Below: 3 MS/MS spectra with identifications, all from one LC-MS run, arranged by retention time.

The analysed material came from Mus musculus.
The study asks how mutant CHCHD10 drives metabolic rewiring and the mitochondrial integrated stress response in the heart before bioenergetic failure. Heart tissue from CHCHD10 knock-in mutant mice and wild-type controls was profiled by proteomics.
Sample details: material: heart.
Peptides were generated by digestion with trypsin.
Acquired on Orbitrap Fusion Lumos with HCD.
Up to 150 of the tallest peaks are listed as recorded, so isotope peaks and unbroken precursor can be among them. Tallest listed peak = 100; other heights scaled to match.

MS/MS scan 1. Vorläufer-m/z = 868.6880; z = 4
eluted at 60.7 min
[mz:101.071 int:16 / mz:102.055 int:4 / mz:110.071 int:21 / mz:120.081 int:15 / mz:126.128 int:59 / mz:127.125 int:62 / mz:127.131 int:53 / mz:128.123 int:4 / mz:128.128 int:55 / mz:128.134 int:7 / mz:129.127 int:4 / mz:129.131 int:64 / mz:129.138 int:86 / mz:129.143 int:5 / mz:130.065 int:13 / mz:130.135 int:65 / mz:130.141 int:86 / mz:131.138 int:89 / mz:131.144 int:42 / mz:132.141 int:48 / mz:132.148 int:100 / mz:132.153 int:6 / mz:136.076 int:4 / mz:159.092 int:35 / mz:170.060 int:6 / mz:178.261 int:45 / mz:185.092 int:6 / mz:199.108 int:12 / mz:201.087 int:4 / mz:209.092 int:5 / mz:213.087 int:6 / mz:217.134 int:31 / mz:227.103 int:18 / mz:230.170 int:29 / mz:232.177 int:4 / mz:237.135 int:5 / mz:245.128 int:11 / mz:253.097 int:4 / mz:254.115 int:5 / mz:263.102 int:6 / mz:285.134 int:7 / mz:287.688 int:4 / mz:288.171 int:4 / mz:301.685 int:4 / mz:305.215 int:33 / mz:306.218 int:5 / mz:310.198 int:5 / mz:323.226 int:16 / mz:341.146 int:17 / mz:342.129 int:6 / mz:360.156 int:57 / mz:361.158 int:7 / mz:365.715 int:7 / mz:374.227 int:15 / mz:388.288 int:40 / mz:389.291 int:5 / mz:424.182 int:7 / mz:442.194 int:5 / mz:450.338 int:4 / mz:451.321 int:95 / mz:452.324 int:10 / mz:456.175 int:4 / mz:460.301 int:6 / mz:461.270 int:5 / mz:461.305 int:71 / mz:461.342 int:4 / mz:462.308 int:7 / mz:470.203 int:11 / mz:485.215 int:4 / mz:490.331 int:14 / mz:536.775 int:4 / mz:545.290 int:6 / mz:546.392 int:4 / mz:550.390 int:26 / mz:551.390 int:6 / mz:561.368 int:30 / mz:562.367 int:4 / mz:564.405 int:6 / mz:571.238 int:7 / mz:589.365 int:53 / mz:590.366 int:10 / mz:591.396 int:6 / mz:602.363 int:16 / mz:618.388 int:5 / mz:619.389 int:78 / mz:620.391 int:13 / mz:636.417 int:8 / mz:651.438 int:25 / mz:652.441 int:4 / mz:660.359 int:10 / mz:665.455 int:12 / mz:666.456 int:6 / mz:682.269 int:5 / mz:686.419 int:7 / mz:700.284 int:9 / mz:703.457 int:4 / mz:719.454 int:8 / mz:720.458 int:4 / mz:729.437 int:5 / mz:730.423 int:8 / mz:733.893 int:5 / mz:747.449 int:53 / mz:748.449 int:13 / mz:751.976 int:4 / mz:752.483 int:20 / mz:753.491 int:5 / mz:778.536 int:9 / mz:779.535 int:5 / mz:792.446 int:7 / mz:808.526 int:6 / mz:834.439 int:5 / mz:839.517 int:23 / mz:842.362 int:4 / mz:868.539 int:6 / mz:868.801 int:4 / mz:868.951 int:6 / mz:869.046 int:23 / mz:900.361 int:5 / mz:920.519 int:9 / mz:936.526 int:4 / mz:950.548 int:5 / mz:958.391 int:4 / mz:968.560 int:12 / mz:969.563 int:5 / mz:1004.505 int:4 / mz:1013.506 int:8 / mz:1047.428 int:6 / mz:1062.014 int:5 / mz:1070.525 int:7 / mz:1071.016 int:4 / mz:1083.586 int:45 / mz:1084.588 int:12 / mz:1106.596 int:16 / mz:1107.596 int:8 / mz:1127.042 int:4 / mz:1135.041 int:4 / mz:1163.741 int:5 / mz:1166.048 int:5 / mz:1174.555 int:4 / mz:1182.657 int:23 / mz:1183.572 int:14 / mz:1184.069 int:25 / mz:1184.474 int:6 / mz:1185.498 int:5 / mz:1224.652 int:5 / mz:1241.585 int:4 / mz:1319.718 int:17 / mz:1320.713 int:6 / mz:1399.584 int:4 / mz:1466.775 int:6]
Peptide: WK(+304.21)QPFDPENTEEAEFHVDESTTVK(+304.21) (firm, 99%)
Annotated peaks: 451.321 [y1+]; 550.390 [y2+]; 651.438 [y3+]; 752.483 [y4+]; 839.517 [y5+]; 968.560 [y6+]; 1083.586 [y7+]; 1182.657 [y8+]; 1319.718 [y9+]; 660.359 [y9++]; 1466.775 [y10+]; 733.893 [y10++]; 1013.506 [y15++]; 1070.525 [y16++]; 1135.041 [y17++]; 1183.572 [y18++]; 619.389 [b2+]; 310.198 [b2++]; 747.449 [b3+]; 374.227 [b3++]; 1106.596 [b6+]; 950.548 [y6-H2O+]; 1004.505 [y15-H2O++]; 1062.014 [y16-NH3++]; 1174.555 [y18-H2O++]; 602.363 [b2-NH3+]; 301.685 [b2-NH3++]; 729.437 [b3-H2O+]; 730.423 [b3-NH3+]; 365.715 [b3-NH3++]; 545.290 [b6-NH3++]; 591.396 [a2+]; 719.454 [a3+]; 185.092 [int(DP-CO)]; 199.108 [int(PE-CO)]; 201.087 [int(EA)]; 209.092 [int(PE-H2O)]; 213.087 [int(DP)]; 217.134 [int(PF-CO)]; 227.103 [int(PE)]; 237.135 [int(HV)]; 245.128 [int(PF)]; 263.102 [int(FD)]; 285.134 [int(FH)]; 341.146 [int(PEN)]; 342.129 [int(DPE)]; 360.156 [int(PFD)]; 442.194 [int(PENT)]; 456.175 [int(DPEN)]; 485.215 [int(AEFH)]; 561.368 [int(K(+304.21)Q)]; 571.238 [int(PENTE)]; 700.284 [int(PENTEE)]; 101.071 [immonium Q]; 102.055 [immonium E]; 110.071 [immonium H]; 120.081 [immonium F]; 159.092 [immonium W]; 305.215 [cleaved tag]; 126.128 [reporter ion]; 127.125 [reporter ion]; 127.131 [reporter ion]; 128.123 [reporter ion]; 128.128 [reporter ion]; 128.134 [reporter ion]; 129.127 [reporter ion]; 129.131 [reporter ion]; 129.138 [reporter ion]; 129.143 [reporter ion]; 130.135 [reporter ion]; 130.141 [reporter ion]; 131.138 [reporter ion]; 131.144 [reporter ion]; 132.141 [reporter ion]; 132.148 [reporter ion]; 132.153 [reporter ion]; 306.218 [cleaved tag 13C]; 361.158 [int(PFD) 13C]; 452.324 [y1+ 13C]; 551.390 [y2+ 13C]; 562.367 [int(K(+304.21)Q) 13C]; 620.391 [b2+ 13C]; 652.441 [y3+ 13C]; 720.458 [a3+ 13C]; 748.449 [b3+ 13C]; 753.491 [y4+ 13C]; 969.563 [y6+ 13C]; 1084.588 [y7+ 13C]; 1107.596 [b6+ 13C]; 1184.069 [y18++ 13C]; 1320.713 [y9+ 13C]

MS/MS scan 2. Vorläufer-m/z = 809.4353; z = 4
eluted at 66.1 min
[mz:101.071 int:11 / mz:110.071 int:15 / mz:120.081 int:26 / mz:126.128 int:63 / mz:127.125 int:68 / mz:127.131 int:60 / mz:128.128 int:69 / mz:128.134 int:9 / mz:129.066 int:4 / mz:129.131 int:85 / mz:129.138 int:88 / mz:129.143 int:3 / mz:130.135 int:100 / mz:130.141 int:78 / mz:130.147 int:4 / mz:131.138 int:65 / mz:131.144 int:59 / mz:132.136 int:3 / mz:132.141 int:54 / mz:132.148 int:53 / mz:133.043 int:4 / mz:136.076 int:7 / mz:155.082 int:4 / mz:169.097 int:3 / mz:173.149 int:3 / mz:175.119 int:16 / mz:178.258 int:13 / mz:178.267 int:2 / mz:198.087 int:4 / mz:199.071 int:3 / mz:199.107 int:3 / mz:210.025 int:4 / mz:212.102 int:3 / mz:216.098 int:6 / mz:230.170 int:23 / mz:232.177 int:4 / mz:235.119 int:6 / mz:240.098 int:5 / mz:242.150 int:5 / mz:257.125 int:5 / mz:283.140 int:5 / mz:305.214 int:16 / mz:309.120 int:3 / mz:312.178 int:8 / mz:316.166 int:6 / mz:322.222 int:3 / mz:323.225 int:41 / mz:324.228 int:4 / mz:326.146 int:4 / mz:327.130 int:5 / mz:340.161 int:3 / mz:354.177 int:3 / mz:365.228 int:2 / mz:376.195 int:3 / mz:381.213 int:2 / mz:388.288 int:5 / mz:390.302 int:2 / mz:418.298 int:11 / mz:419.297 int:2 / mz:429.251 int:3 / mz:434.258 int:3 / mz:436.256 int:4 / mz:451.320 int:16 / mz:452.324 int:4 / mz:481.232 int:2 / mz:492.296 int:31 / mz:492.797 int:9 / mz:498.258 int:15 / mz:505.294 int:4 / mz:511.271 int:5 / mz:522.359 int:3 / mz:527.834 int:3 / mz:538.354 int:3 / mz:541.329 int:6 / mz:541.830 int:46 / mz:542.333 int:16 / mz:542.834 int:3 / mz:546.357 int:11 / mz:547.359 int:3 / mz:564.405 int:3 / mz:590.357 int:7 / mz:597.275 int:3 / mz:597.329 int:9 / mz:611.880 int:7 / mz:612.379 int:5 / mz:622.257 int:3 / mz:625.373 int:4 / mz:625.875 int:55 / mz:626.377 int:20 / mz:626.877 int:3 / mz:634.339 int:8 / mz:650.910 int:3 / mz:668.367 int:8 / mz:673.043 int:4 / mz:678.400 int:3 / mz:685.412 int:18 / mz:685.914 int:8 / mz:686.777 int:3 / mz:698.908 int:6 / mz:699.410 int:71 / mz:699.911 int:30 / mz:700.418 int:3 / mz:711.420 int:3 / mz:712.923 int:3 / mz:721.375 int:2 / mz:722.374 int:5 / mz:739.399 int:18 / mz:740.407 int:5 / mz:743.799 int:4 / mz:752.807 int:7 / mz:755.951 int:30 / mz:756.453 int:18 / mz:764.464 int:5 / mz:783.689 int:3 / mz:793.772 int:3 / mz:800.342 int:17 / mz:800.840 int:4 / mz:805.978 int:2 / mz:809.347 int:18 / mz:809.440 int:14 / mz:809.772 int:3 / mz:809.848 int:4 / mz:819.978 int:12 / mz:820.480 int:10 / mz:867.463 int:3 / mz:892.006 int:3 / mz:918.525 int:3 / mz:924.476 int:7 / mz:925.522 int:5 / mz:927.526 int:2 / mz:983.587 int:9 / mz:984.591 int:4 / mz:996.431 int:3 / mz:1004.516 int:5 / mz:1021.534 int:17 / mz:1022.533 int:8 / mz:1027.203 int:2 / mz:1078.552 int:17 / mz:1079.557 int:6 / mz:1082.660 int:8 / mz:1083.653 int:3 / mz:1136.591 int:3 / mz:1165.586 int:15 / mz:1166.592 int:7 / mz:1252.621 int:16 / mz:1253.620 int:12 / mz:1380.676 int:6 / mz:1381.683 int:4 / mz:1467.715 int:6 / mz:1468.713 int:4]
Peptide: (+304.21)-MK(+304.21)DVPAFLQQSQSSGPGQAAVWHR isolated at M+1 (firm, 99%)
Annotated peaks: 175.119 [y1+]; 312.178 [y2+]; 498.258 [y3+]; 597.329 [y4+]; 668.367 [y5+]; 739.399 [y6+]; 867.463 [y7+]; 924.476 [y8+]; 1021.534 [y9+]; 511.271 [y9++]; 1078.552 [y10+]; 1165.586 [y11+]; 1252.621 [y12+]; 1380.676 [y13+]; 1467.715 [y14+]; 436.256 [b1+]; 983.587 [b3+]; 492.296 [b3++]; 1082.660 [b4+]; 541.830 [b4++]; 590.357 [b5++]; 625.875 [b6++]; 699.410 [b7++]; 755.951 [b8++]; 819.978 [b9++]; 927.526 [b11++]; 481.232 [y3-NH3+]; 722.374 [y6-NH3+]; 1004.516 [y9-NH3+]; 918.525 [b11-H2O++]; 155.082 [int(GP)]; 169.097 [int(PA)]; 198.087 [int(QS-H2O)]; 212.102 [int(GPG)]; 216.098 [int(QS)]; 242.150 [int(LQ)]; 257.125 [int(QQ)]; 283.140 [int(PGQ)]; 316.166 [int(PAF)]; 340.161 [int(GPGQ)]; 354.177 [int(PGQA)]; 429.251 [int(PAFL)]; 101.071 [immonium Q]; 110.071 [immonium H]; 120.081 [immonium F]; 305.214 [cleaved tag]; 126.128 [reporter ion]; 127.125 [reporter ion]; 127.131 [reporter ion]; 128.128 [reporter ion]; 128.134 [reporter ion]; 129.131 [reporter ion]; 129.138 [reporter ion]; 129.143 [reporter ion]; 130.135 [reporter ion]; 130.141 [reporter ion]; 130.147 [reporter ion]; 131.138 [reporter ion]; 131.144 [reporter ion]; 132.136 [reporter ion]; 132.141 [reporter ion]; 132.148 [reporter ion]; 492.797 [b3++ 13C]; 542.333 [b4++ 13C]; 542.834 [b4++ 13C2]; 626.377 [b6++ 13C]; 626.877 [b6++ 13C2]; 699.911 [b7++ 13C]; 700.418 [b7++ 13C2]; 740.407 [y6+ 13C]; 756.453 [b8++ 13C]; 820.480 [b9++ 13C]; 984.591 [b3+ 13C]; 1022.533 [y9+ 13C]; 1079.557 [y10+ 13C]; 1166.592 [y11+ 13C]; 1253.620 [y12+ 13C]; 1381.683 [y13+ 13C]; 1468.713 [y14+ 13C]

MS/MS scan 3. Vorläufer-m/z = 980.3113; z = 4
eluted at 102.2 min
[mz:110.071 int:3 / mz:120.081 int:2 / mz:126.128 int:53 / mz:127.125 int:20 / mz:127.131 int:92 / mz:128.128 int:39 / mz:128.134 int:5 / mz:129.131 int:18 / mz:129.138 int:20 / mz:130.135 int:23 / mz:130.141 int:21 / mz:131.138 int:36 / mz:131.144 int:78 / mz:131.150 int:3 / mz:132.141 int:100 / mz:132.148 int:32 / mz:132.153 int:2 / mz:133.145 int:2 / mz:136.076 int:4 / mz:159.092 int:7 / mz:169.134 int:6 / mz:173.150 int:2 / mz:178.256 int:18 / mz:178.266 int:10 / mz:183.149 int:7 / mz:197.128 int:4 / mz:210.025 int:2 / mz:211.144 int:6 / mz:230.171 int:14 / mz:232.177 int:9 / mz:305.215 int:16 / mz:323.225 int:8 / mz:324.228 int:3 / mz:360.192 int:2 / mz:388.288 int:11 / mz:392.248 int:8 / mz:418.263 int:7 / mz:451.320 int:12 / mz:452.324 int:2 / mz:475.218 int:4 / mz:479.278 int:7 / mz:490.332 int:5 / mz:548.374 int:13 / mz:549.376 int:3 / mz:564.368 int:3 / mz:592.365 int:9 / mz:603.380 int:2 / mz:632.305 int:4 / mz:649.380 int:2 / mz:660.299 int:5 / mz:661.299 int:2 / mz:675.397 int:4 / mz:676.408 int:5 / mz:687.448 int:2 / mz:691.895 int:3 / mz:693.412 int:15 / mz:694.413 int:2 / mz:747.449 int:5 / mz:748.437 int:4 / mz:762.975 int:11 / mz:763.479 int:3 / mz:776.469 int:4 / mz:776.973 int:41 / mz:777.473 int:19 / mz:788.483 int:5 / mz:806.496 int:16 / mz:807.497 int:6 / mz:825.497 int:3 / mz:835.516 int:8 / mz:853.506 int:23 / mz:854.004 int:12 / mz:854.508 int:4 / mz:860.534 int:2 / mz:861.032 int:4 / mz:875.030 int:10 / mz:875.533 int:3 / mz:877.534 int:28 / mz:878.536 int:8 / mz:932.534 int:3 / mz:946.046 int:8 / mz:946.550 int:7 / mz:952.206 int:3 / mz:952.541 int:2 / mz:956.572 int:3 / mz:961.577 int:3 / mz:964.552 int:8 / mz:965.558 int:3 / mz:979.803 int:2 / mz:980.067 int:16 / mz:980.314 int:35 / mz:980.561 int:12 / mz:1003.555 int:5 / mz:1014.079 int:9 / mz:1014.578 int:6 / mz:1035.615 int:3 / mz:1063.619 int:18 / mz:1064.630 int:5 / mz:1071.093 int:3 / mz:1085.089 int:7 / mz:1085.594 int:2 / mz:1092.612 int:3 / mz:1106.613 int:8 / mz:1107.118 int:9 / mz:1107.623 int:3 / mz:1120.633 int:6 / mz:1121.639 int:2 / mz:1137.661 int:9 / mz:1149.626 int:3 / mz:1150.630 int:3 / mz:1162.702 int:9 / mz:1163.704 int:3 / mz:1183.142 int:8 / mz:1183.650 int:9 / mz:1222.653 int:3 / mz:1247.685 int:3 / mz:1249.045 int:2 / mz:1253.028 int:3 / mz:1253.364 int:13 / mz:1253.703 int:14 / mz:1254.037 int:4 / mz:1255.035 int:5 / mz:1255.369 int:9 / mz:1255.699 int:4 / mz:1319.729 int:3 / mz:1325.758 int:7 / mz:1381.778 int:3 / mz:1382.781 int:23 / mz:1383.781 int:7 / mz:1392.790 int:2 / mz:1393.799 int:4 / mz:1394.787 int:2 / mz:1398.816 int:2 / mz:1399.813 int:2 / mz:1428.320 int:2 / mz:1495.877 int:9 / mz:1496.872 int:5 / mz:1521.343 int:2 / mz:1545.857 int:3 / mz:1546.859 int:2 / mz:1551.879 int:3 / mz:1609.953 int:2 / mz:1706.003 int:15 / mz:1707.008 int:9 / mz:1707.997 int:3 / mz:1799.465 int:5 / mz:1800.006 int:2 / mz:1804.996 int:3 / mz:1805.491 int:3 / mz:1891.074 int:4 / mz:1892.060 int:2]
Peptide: (+304.21)-SSITLAWGK(+304.21)PVYDGGAPIIGYVVEMRPK(+304.21) isolated at M+1 (firm, 99%)
Annotated peaks: 451.320 [y1+]; 548.374 [y2+]; 835.516 [y4+]; 418.263 [y4++]; 964.552 [y5+]; 1162.702 [y7+]; 1325.758 [y8+]; 1382.781 [y9+]; 691.895 [y9++]; 1495.877 [y10+]; 748.437 [y10++]; 1706.003 [y12+]; 853.506 [y12++]; 1891.074 [y15+]; 946.046 [y15++]; 1003.555 [y16++]; 1085.089 [y17++]; 1183.142 [y19++]; 952.206 [y21+++]; 392.248 [b1+]; 479.278 [b2+]; 592.365 [b3+]; 693.412 [b4+]; 806.496 [b5+]; 877.534 [b6+]; 1063.619 [b7+]; 1120.633 [b8+]; 776.973 [b9++]; 825.497 [b10++]; 875.030 [b11++]; 956.572 [b12++]; 1014.079 [b13++]; 1071.093 [b15++]; 1106.613 [b16++]; 687.448 [y3-NH3+]; 675.397 [b4-H2O+]; 788.483 [b5-H2O+]; 564.368 [a3+]; 1035.615 [a7+]; 980.067 [precursor++++]; 169.134 [int(PV-CO)]; 183.149 [int(PI-CO)]; 197.128 [int(PV)]; 211.144 [int(PI)]; 324.228 [int(PII)]; 360.192 [int(PVY)]; 475.218 [int(PVYD)]; 490.332 [int(GK(+304.21))]; 676.408 [int(WGK(+304.21))]; 747.449 [int(AWGK(+304.21))]; 136.076 [immonium Y]; 159.092 [immonium W]; 305.215 [cleaved tag]; 126.128 [reporter ion]; 127.125 [reporter ion]; 127.131 [reporter ion]; 128.128 [reporter ion]; 128.134 [reporter ion]; 129.131 [reporter ion]; 129.138 [reporter ion]; 130.135 [reporter ion]; 130.141 [reporter ion]; 131.138 [reporter ion]; 131.144 [reporter ion]; 131.150 [reporter ion]; 132.141 [reporter ion]; 132.148 [reporter ion]; 132.153 [reporter ion]; 133.145 [reporter ion]; 452.324 [y1+ 13C]; 549.376 [y2+ 13C]; 694.413 [b4+ 13C]; 777.473 [b9++ 13C]; 807.497 [b5+ 13C]; 854.004 [y12++ 13C]; 854.508 [y12++ 13C2]; 875.533 [b11++ 13C]; 878.536 [b6+ 13C]; 946.550 [y15++ 13C]; 952.541 [y21+++ 13C]; 965.558 [y5+ 13C]; 980.314 [precursor++++ 13C]; 980.561 [precursor++++ 13C2]; 1014.578 [b13++ 13C]; 1064.630 [b7+ 13C]; 1085.594 [y17++ 13C]; 1107.118 [b16++ 13C]; 1107.623 [b16++ 13C2]; 1121.639 [b8+ 13C]; 1163.704 [y7+ 13C]; 1183.650 [y19++ 13C]; 1383.781 [y9+ 13C]; 1496.872 [y10+ 13C]; 1707.008 [y12+ 13C]; 1707.997 [y12+ 13C2]